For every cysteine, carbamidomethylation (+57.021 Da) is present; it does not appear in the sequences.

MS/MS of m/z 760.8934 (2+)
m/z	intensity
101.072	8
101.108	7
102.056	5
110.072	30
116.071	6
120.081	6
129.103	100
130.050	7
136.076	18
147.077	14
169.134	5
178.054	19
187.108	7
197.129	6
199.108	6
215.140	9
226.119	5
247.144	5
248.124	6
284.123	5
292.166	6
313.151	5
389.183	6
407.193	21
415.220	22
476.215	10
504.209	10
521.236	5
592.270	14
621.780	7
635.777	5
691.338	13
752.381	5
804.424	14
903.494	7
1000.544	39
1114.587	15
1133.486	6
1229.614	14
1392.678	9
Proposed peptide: KYDNPVLVSRNTD
Assignment confidence: near certain, 99%
Modifications: none
Calculated mass: 1519.7631 Da
Mass error: +6.0 ppm
Share of listed intensity explained: 44%
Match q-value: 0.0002
Neutral mass: 1519.772 Da
Labelled peaks: y5 592.270, y6 691.338, y7 804.424, y8 903.494, y9 1000.544, y10 1114.587, y11 1229.614, y12 1392.678, b2 292.166, b3 407.193, b4 521.236, b3-H2O 389.183, b4-NH3 504.209, a1 101.108, p-NH3++ 752.381, internal PV-CO 169.134, internal VS 187.108, internal PV 197.129, immonium Y 136.076

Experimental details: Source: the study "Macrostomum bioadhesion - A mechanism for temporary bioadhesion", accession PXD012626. Organism(s): Macrostomum lignano. Recorded for this sample: strain: DV1; material: tail tissue; extract: deglycosylated. Proteolytic enzyme: Lys-N. Fragmentation was carried out by HCD, with Q Exactive as the instrument.